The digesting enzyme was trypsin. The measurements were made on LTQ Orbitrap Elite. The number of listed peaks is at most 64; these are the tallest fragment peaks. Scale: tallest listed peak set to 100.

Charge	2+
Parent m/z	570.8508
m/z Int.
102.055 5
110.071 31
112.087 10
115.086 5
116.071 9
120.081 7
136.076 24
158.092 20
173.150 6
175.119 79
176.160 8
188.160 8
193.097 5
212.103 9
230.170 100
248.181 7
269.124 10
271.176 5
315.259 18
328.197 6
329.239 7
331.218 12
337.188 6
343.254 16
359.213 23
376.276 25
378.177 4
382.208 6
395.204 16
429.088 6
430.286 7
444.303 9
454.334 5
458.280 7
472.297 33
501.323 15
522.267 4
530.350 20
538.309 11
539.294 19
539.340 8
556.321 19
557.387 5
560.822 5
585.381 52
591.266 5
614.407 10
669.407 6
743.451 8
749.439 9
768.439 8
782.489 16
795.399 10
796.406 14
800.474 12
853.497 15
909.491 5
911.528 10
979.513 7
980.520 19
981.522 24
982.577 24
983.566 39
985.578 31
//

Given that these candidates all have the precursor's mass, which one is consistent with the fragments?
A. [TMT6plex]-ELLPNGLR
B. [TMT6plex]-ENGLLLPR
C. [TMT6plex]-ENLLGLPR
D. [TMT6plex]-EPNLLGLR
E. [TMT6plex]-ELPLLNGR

A

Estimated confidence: 99%
Identified fragments:
- 175.119: y1
- 556.321: y5
- 669.407: y6
- 782.489: y7
- 359.213: b1
- 472.297: b2
- 585.381: b3
- 853.497: b6
- 158.092: y1-NH3
- 271.176: y2-NH3
- 328.197: y3-NH3
- 539.294: y5-NH3
- 331.218: a1
- 444.303: a2
- 557.387: a3
- 269.124: internal-PNG
- 382.208: internal-LPNG
- 102.055: immonium E
- 112.087: immonium R-NH3
- 230.170: cleaved tag